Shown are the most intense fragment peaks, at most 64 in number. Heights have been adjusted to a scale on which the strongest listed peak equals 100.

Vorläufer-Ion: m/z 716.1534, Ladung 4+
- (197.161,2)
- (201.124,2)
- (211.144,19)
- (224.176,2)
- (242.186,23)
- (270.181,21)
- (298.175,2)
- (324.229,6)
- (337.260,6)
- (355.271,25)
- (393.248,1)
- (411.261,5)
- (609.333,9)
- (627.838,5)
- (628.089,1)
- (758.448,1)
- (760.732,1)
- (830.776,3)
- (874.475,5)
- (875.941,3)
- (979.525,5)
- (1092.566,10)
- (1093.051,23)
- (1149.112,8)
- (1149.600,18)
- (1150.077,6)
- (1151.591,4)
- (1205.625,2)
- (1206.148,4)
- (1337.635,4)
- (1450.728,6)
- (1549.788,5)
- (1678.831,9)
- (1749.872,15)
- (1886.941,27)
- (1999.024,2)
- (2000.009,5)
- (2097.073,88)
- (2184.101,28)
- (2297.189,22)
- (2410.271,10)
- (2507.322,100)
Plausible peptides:
* IKIPIISPLHAEVLGEGDRVDASYLR - 0.99
Modified residues: none
Calculated monoisotopic mass: 2860.5811 Da
Mass error: +1.2 ppm
Cleavages seen: 17 of 25
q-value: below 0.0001
Precursor neutral mass: 2860.584 Da
Order not fixed by the main ion series: I1-K2, G15-E16, G17-D18, R19-D21, A22-S23, Y24-R26
Fragment annotation: 2507.322 is y23 | 2097.073 is y19 | 2184.101 is y20 | 1886.941 is y17 | 355.271 is b3 | 242.186 is b2 | 2297.189 is y21 | 270.181 is internal VLG | 211.144 is internal IP | 1749.872 is y16 | 1092.566 is y20++ | 2410.271 is y22 | 1678.831 is y15 | 609.333 is y5 | 1149.112 is y21++ | 337.260 is b3-H2O | 324.229 is internal IPI | 1450.728 is y13 | 2000.009 is y18 | 979.525 is y8 | 411.261 is internal PIIS | 1549.788 is y14 | 1206.148 is b23++ | 1151.591 is y10 | 1337.635 is y12 | 1205.625 is y22++ | 224.176 is b2-H2O | 298.175 is internal ISP | 201.124 is internal IS

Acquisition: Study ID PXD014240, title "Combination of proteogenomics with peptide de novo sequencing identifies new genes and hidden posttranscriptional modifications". The material is from Sordaria macrospora. Recorded for this sample: strain: R19027 (wild type); genotype: wild type; genome: PRJNA391581; material: mycelium; time: 7 days; medium: BMM liquid medium; method: trypsin digestion, pH 8. Proteins were digested with trypsin.